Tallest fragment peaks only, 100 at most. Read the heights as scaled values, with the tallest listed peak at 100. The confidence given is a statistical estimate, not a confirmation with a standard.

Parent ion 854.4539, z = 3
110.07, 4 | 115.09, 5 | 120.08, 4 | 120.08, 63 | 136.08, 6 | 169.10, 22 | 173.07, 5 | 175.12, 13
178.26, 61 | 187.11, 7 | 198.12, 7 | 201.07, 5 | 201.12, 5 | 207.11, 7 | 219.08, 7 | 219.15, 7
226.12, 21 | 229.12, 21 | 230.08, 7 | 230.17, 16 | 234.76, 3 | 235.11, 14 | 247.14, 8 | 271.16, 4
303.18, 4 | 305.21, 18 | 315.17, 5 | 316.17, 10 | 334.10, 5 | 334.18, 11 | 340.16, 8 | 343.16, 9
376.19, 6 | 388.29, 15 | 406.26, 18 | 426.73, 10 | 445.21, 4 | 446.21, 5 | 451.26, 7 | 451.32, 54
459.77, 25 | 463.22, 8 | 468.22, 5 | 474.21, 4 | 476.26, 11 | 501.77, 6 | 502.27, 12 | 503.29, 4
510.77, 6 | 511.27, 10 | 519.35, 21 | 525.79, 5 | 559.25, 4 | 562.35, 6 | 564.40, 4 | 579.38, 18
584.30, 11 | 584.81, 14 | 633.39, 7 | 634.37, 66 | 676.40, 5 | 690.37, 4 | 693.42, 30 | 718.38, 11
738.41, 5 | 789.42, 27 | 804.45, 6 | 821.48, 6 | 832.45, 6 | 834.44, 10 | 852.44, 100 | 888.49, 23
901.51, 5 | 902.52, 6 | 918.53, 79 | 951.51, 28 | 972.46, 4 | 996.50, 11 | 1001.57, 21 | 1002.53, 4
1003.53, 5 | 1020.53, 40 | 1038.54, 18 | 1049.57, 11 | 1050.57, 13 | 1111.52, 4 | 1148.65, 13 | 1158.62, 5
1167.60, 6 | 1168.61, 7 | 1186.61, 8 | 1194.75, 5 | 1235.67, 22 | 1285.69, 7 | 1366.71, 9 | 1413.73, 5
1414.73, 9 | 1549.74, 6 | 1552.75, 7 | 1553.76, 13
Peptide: (+304.21)-TIDW(+31.99)VSFVEVMPQNQK(+304.21) (good, 90%)
PTMs: a TMTpro tag on the N-terminus, dioxidation on W4 and a TMTpro tag on K16
Formula: C103[13C]14H183N23[15N]4O34S
Error: -3.7 ppm
Share of listed intensity explained: 63%
Bonds covered: 13 of 15
From protein: ATP synthase peripheral stalk subunit d, mitochondrial (Atp5pd, Q9DCX2)
Residues: 10-25
Protein's organism: Mus musculus
Measured neutral mass: 2560.340 Da
Fragment ions: 451.32 (y1), 579.38 (y2), 693.42 (y3), 821.48 (y4), 918.53 (y5), 459.77 (y5++), 1049.57 (y6), 1148.65 (y7), 406.26 (b1), 519.35 (b2), 634.37 (b3), 852.44 (b4), 951.51 (b5), 1038.54 (b6), 1413.73 (b9), 562.35 (y2-NH3), 676.40 (y3-NH3), 804.45 (y4-NH3), 901.51 (y5-NH3), 451.26 (y5-NH3++), 834.44 (b4-H2O), 1020.53 (b6-H2O), 1167.60 (b7-H2O), 169.10 (internal VS-H2O), 187.11 (internal VS), 198.12 (internal PQ-CO), 201.12 (internal ID-CO), 207.11 (internal SF-CO), 219.15 (internal FV-CO), 226.12 (internal PQ), 229.12 (internal ID), 235.11 (internal SF), 247.14 (internal FV), 316.17 (internal VSF-H2O), 334.10 (internal DW(+31.99)), 334.18 (internal VSF), 340.16 (internal PQN), 376.19 (internal FVE), 463.22 (internal SFVE), 468.22 (internal PQNQ), 120.08 (F immonium), 305.21 (whole tag), 902.52 (y5-NH3 iso1), 1050.57 (y6 iso1), 1168.61 (b7-H2O iso1)

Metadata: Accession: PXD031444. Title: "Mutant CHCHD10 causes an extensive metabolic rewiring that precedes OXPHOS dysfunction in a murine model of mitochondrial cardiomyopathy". Sample origin: Mus musculus. Conditions of this sample: material: heart. Protein cleavage by trypsin. Fragmentation by HCD; spectra measured on Orbitrap Fusion Lumos.